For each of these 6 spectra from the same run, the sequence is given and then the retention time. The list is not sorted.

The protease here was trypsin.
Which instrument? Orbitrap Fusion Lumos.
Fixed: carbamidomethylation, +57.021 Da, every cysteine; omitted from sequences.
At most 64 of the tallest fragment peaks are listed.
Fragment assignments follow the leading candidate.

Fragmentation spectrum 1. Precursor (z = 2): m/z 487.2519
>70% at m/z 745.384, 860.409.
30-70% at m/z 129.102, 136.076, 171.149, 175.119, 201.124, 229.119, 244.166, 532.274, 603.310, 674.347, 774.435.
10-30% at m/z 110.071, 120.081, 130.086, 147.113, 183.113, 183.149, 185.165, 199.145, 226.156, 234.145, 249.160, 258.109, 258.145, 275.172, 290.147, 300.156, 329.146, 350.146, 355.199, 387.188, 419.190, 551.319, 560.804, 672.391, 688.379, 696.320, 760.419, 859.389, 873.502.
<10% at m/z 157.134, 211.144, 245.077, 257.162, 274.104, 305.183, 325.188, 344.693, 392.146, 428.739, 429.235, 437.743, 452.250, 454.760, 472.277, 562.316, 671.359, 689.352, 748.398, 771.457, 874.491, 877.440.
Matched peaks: y1 = 175.119, a2 = 201.124, b2 = 229.119, internal N[Deamidated]AA = 258.109, y2 = 290.147, b3 = 300.156, internal N[Deamidated]AAA = 329.146, y3 = 419.190, y4 = 532.274, y5 = 603.310, y6 = 674.347, y7 = 745.384, y8 = 860.409
Possible sequences:
* IN[Deamidated]AAAIEDR - 99%
RT: 30.6 min

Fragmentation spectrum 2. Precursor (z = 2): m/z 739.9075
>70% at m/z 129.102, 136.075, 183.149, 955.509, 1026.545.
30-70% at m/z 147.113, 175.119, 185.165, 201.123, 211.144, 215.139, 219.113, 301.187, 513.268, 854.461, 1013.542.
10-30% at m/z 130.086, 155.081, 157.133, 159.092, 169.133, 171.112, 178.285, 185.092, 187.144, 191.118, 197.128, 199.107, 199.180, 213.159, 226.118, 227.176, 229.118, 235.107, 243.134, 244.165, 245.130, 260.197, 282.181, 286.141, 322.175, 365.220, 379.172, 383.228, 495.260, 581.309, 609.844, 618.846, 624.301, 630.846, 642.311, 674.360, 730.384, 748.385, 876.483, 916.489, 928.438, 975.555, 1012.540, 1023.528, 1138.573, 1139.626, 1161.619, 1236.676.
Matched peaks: y1-18 = 129.102, y1-17 = 130.086, y1 = 147.113, a2 = 215.139, b2 = 243.134, y2 = 244.165, internal PLA = 282.181, y3 = 301.187, b3-18 = 322.175, internal PLAT = 383.228, y5-18 = 495.260, y5 = 513.268, y12-18(2+) = 609.844, y12(2+) = 618.846, y6-18 = 624.301, y6 = 642.311, y8 = 854.461, y9 = 955.509, y10 = 1026.545, y11 = 1139.626, y12 = 1236.676
Possible sequences:
* ELPLATIVEPDGPK - 99%
RT: 52.6 min

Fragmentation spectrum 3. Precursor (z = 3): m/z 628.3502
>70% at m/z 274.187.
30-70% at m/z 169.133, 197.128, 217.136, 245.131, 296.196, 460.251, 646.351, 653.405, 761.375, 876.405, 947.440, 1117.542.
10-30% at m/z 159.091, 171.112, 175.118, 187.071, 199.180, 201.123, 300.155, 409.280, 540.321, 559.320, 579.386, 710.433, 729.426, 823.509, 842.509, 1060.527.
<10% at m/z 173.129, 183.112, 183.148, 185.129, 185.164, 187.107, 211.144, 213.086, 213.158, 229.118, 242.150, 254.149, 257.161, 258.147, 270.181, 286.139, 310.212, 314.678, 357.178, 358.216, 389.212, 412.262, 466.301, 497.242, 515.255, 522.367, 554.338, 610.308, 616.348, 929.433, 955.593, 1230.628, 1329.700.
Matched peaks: internal PV-28 = 169.133, internal IG = 171.112, y1 = 175.118, internal LP-28 = 183.148, internal LA = 185.129, internal VI-28 = 185.164, internal AD = 187.071, internal SV = 187.107, internal PV = 197.128, internal LP = 211.144, internal VI = 213.158, a2 = 217.136, internal GLA = 242.150, b2 = 245.131, y2-17 = 257.161, internal SVA = 258.147, internal VIG = 270.181, y2 = 274.187, internal VAN[Deamidated] = 286.139, internal PVV = 296.196, internal LAD = 300.155, internal LPV = 310.212, y6-18(2+) = 314.678, internal GLAD = 357.178, b3 = 358.216, y3 = 389.212, internal LPVV = 409.280, y4 = 460.251, internal PVVIG = 466.301, b5 = 554.338, y5 = 559.320, internal PVVIGL = 579.386, y6 = 646.351, b6 = 653.405, y7 = 761.375, b8 = 823.509, y8 = 876.405, y9-18 = 929.433, y9 = 947.440, y10 = 1060.527, y11 = 1117.542, y12 = 1230.628, y13 = 1329.700
Possible sequences:
* LMLPVVIGLADDSVAN[Deamidated]VR - 99%
RT: 68.4 min

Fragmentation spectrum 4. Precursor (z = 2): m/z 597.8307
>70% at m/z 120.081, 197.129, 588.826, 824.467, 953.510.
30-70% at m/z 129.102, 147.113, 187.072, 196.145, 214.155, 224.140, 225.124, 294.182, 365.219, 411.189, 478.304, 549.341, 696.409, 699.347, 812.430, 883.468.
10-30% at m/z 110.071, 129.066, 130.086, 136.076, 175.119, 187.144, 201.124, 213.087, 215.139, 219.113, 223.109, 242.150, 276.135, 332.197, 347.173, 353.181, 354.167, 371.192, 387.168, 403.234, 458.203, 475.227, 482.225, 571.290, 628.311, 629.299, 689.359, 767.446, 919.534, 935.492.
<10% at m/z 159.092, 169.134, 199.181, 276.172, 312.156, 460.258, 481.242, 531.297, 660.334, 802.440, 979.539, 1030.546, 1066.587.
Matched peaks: Imm-F = 120.081, internal GA = 129.066, y1-18 = 129.102, y1-17 = 130.086, y1 = 147.113, internal EG = 187.072, a2 = 214.155, internal AF = 219.113, b2-18 = 224.140, b2-17 = 225.124, b2 = 242.150, internal GAF = 276.135, y2-18 = 276.172, y2 = 294.182, internal FAL = 332.197, internal GAFA = 347.173, b3-18 = 353.181, b3-17 = 354.167, y3 = 365.219, b3 = 371.192, internal AFAL = 403.234, b4-17 = 411.189, y4 = 478.304, b5-18 = 481.242, b5-17 = 482.225, y5 = 549.341, precursor-18(2+) = 588.826, b6-18 = 628.311, b6-17 = 629.299, y6 = 696.409, b7-18 = 699.347, y7 = 767.446, b8-18 = 812.430, y8 = 824.467, b9-18 = 883.468, y9-18 = 935.492, y9 = 953.510, b10-18 = 1030.546, y10 = 1066.587
Possible sequences:
* QLEGAFALAFK - 99%
RT: 52.4 min

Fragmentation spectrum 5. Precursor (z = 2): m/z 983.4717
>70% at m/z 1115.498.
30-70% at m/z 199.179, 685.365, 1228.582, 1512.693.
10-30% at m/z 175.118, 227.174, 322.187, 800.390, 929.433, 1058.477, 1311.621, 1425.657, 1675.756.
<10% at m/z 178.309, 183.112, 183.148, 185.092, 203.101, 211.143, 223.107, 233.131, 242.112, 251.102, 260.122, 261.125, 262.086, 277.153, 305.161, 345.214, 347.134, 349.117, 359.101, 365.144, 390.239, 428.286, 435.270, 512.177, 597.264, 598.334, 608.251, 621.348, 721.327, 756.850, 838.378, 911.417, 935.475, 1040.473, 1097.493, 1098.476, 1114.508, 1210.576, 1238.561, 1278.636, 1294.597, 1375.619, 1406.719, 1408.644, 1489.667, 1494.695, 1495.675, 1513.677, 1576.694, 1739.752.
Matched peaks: y1 = 175.118, a2 = 199.179, internal YS-28 = 223.107, b2 = 227.174, internal M[Oxidation]I-28 = 233.131, internal YS = 251.102, internal M[Oxidation]I = 261.125, internal NM[Oxidation] = 262.086, internal LY = 277.153, y2-17 = 305.161, y2 = 322.187, internal YSN-18 = 347.134, internal SNM[Oxidation] = 349.117, internal YSN = 365.144, b3 = 390.239, y3 = 435.270, internal YSNM[Oxidation] = 512.177, y4 = 598.334, y5 = 685.365, b6-17 = 721.327, y6 = 800.390, y7-18 = 911.417, y7 = 929.433, y8-18 = 1040.473, y8 = 1058.477, y9-18 = 1097.493, y9-17 = 1098.476, y9 = 1115.498, y10-18 = 1210.576, y10 = 1228.582, y11-64 = 1311.621, y11 = 1375.619, y12-64 = 1425.657, y12 = 1489.667, y13-64 = 1512.693, y13 = 1576.694, y14-64 = 1675.756, y14 = 1739.752
Possible sequences:
* ILYSNM[Oxidation]IGEEN[Deamidated]SYLFR - 99%
RT: 54.5 min

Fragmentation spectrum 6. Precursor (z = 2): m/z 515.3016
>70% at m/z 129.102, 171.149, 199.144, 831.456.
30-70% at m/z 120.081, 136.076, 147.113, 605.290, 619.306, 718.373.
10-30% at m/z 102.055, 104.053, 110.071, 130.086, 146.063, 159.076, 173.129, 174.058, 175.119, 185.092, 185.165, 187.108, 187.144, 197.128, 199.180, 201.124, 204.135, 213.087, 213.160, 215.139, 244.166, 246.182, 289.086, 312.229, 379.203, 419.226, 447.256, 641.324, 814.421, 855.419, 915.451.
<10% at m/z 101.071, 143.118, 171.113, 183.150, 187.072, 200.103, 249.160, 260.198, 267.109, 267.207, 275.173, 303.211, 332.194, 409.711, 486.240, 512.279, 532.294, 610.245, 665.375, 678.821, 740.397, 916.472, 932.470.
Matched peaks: Imm-E = 102.055, y1-18 = 129.102, y1-17 = 130.086, internal LG-28 = 143.118, y1 = 147.113, internal GE-28 = 159.076, internal LG = 171.113, a2 = 171.149, internal VL-28 = 185.165, internal GE = 187.072, y2-17 = 187.108, b2 = 199.144, y2 = 204.135, internal VL = 213.160, y3 = 275.173, b3 = 312.229, y4 = 332.194, y5 = 419.226, y7 = 605.290, y8 = 718.373, y9 = 831.456
Possible sequences:
* VVLLGESGAGK - 99%
RT: 31.8 min